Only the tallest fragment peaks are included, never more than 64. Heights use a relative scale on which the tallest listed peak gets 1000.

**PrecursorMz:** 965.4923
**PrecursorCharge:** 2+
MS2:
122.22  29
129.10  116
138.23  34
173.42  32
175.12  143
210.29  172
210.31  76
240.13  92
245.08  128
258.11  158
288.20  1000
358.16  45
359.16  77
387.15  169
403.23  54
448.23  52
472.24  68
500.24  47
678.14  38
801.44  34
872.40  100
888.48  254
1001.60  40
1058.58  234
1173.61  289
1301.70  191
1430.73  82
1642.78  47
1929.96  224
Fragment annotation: 175.12 y1, 288.20 y2, 403.23 y3, 801.44 y7, 888.48 y8, 1058.58 y10, 1173.61 y11, 1301.70 y12, 1430.73 y13, 258.11 b3, 387.15 b4, 500.24 b5, 872.40 b8, 1642.78 b16, 359.16 a4, 472.24 a5, 1929.96 prec, 245.08 int. DE, 358.16 int. DEL
Putative peptide: AADELEKDGISAEVVDLR - firm
Chemical formula: C81H136N22O32 | Precursor mass error: +0.5 ppm | Intensity explained: 83% | Backbone bonds with an ion: 11 of 17 | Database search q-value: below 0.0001 | Taxon: Bacillus subtilis | Observed mass: 1928.970 Da | Order not shown by the fragments: A1-D3, G9-I10, A12-V15

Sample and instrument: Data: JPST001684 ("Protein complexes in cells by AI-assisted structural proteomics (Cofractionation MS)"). Species: Bacillus subtilis subsp. subtilis str. 168. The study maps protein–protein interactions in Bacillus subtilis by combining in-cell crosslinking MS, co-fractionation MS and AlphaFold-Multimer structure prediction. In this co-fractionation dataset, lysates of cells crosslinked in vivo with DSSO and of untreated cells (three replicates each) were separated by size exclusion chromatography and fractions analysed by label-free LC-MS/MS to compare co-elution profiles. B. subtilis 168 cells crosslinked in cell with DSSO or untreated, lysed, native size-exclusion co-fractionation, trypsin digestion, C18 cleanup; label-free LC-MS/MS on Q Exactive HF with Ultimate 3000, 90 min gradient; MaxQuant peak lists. Experimental condition: strain: 168. For digestion, trypsin was used.